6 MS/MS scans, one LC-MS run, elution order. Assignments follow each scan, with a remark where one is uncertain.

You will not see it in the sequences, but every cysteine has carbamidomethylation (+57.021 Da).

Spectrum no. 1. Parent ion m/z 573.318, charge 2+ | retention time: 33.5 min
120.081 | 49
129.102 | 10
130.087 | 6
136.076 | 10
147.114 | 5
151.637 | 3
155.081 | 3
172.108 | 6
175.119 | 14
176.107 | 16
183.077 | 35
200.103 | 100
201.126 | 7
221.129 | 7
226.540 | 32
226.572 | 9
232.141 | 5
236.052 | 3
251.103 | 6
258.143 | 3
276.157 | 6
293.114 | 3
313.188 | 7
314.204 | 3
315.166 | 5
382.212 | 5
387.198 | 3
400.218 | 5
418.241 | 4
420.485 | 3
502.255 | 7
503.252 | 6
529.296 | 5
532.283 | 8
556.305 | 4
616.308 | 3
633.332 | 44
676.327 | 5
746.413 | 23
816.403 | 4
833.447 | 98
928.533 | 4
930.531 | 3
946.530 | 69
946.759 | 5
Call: AQISITNSVGR
Probability correct: 0.99
Modifications: none; Measured neutral mass: 1144.621 Da
Peak annotations: 172.108 a2; 175.119 y1; 183.077 b2-NH3; 200.103 b2; 201.126 int. IS; 232.141 y2; 313.188 b3; 382.212 b4-H2O; 400.218 b4; 418.241 y4; 532.283 y5; 616.308 y6-NH3; 633.332 y6; 746.413 y7; 833.447 y8; 946.530 y9

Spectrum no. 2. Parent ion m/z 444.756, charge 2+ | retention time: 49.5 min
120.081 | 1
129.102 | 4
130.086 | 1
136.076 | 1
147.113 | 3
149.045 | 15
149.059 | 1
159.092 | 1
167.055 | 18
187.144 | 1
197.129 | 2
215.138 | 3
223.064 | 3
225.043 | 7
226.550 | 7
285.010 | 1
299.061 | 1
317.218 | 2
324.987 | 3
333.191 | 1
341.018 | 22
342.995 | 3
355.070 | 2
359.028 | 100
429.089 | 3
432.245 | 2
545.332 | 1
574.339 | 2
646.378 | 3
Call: ELTLDGIK
Probability correct: 0.90
Modifications: none; Measured neutral mass: 887.497 Da
Peak annotations: 129.102 y1-H2O; 130.086 y1-NH3; 147.113 y1; 215.138 a2; 317.218 y3; 432.245 y4; 545.332 y5; 646.378 y6

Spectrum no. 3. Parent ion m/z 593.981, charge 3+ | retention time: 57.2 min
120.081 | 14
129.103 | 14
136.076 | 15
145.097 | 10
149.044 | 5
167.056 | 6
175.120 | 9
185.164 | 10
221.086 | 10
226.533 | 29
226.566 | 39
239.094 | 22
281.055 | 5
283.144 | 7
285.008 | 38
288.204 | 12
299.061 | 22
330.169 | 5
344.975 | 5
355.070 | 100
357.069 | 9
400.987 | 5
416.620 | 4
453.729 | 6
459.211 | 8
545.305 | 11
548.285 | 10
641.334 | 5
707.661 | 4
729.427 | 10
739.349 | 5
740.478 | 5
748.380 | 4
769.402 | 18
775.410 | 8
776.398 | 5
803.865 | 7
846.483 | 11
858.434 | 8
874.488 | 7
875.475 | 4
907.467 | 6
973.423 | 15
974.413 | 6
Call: RLYDINVHGAFFTAR
Probability correct: 0.90
Modifications: none; Measured neutral mass: 1778.921 Da
Peak annotations: 120.081 immonium F; 136.076 immonium Y; 175.120 y1; 453.729 y8 2+; 548.285 b4; 641.334 y5; 769.402 y7; 775.410 b6; 846.483 a7; 874.488 b7

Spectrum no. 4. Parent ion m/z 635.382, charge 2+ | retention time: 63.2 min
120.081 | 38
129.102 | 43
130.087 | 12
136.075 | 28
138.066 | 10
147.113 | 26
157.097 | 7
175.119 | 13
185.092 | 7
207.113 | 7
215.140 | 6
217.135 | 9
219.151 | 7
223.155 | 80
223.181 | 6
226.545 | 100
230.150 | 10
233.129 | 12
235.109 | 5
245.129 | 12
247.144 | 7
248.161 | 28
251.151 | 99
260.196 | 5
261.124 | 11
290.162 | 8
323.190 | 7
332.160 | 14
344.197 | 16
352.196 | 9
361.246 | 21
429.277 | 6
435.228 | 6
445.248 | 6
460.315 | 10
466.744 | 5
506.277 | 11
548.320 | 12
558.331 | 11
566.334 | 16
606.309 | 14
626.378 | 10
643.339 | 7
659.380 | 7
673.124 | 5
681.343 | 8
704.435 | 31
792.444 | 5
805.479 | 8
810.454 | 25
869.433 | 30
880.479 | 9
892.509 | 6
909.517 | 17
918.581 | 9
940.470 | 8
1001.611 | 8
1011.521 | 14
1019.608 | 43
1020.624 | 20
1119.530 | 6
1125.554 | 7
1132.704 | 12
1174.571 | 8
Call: HLTLTPFVLTK
Probability correct: 0.99
Modifications: none; Measured neutral mass: 1268.749 Da
Peak annotations: 120.081 immonium F; 129.102 y1-H2O; 130.087 y1-NH3; 147.113 y1; 215.140 int. LT; 217.135 int. PF-CO; 219.151 int. FV-CO; 223.155 a2; 230.150 y2-H2O; 245.129 int. PF; 247.144 int. FV; 248.161 y2; 251.151 b2; 323.190 b6-H2O 2+; 344.197 int. PFV; 352.196 b3; 361.246 y3; 445.248 int. TPFV; 460.315 y4; 548.320 b5-H2O; 558.331 y10-NH3 2+; 566.334 b5; 626.378 prec-H2O 2+; 704.435 y6; 792.444 b7-H2O; 805.479 y7; 810.454 b7; 909.517 b8; 918.581 y8; 1001.611 y9-H2O; 1019.608 y9; 1132.704 y10

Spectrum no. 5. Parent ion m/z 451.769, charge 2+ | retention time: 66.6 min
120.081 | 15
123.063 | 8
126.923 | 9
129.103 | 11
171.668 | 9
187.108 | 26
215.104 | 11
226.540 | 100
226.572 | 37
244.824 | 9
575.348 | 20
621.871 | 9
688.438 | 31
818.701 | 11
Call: DVLSLVTR
Probability correct: 0.90
Modifications: none; Measured neutral mass: 901.523 Da
Peak annotations: 187.108 a2; 215.104 b2; 575.348 y5; 688.438 y6

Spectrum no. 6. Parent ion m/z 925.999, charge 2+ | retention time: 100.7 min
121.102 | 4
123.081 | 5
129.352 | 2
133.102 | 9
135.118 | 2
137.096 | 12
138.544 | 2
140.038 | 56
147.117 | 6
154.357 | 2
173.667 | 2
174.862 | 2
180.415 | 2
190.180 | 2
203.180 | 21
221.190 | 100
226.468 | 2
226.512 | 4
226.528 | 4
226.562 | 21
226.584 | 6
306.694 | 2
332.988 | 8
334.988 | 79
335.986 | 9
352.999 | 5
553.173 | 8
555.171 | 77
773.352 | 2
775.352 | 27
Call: ALQTM[Oxidation]VDVLLRHAPDR
Probability correct: 0.60
Measured neutral mass: 1849.983 Da
Peak annotations: 775.352 b7

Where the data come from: Taxon: Fomitopsis pinicola. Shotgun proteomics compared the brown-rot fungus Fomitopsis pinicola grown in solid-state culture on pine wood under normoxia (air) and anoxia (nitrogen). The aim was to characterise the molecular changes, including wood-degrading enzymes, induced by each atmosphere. Proteins were cut into peptides with trypsin. Instrument for these spectra: Orbitrap Exploris 480.